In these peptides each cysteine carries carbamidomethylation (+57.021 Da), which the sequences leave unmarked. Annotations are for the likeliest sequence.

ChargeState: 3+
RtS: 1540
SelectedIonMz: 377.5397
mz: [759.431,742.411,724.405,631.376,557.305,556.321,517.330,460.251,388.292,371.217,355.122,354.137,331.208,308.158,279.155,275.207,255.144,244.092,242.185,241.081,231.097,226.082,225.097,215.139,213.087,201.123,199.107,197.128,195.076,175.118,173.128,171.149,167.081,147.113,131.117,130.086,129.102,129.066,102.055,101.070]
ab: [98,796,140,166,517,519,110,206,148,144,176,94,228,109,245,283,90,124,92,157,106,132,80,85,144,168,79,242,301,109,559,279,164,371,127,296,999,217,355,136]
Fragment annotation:
147.11 y1
275.21 y2
388.29 y3
517.33 y4
631.38 y5
759.43 y6
129.10 y1-H2O
130.09 y1-NH3
742.41 y6-NH3
371.22 y6-H2O^2
241.08 b2-H2O
102.06 a1
231.10 a2
101.07 imm Q
Best candidate: EEIQNEIKK, 0.99
Modifications: none
Precursor mass error: -0.6 ppm
Backbone bonds with an ion: 6 of 8
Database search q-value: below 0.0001
Neutral mass: 1129.597 Da
Order taken from the database: E1-I3

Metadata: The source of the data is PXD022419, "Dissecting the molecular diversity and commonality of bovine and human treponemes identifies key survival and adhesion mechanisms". Conditions of this sample: material: cell pellet. Proteins were cut into peptides with trypsin. Mass spectrometer: Q Exactive.